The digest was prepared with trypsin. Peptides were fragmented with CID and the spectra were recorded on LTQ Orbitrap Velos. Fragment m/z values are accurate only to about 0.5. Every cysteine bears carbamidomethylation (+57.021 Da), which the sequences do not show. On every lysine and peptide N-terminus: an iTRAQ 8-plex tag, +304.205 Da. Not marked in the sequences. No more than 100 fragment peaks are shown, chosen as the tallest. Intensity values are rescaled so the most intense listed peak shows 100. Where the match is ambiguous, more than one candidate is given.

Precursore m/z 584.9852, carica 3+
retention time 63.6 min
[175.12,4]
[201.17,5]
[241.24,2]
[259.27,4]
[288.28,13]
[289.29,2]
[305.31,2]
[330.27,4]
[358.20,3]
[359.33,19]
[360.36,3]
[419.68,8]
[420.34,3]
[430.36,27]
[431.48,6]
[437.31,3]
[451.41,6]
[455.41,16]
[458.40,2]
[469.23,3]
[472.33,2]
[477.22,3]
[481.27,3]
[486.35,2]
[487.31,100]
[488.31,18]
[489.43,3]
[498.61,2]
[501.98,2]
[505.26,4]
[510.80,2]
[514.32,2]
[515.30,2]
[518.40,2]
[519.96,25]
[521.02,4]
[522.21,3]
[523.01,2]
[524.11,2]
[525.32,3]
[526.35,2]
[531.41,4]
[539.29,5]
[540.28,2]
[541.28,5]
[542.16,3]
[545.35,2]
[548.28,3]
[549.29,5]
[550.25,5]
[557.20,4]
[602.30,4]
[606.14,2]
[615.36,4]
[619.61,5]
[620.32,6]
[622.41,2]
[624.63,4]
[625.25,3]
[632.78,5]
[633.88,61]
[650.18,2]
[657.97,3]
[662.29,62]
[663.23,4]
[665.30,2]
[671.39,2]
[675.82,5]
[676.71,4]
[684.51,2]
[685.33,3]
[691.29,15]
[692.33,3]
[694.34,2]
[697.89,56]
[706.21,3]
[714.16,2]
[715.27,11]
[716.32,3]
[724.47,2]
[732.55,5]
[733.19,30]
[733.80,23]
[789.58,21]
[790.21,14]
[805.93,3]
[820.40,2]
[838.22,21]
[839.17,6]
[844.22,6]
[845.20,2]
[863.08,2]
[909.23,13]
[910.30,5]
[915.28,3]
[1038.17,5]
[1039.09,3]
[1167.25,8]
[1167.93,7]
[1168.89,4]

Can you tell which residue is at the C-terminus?
Arginine, i.e. R.

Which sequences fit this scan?
1. SLDAFAEEVGAALR	confident, 99%

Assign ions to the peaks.
175.12 -> y1; 288.28 -> y2; 359.33 -> y3; 430.36 -> y4; 487.31 -> y5; 715.27 -> y7; 505.26 -> b2; 620.32 -> b3; 691.29 -> b4; 838.22 -> b5; 909.23 -> b6; 455.41 -> b6++; 519.96 -> b7++; 633.88 -> b9++; 662.29 -> b10++; 697.89 -> b11++; 733.19 -> b12++; 789.58 -> b13++; 477.22 -> a2; 360.36 -> y3 isotope; 431.48 -> y4 isotope; 488.31 -> y5 isotope; 692.33 -> b4 isotope; 716.32 -> y7 isotope; 839.17 -> b5 isotope; 910.30 -> b6 isotope

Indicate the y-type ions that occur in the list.
y1, y2, y3, y4, y5 and y7.

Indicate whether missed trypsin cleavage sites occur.
No, none.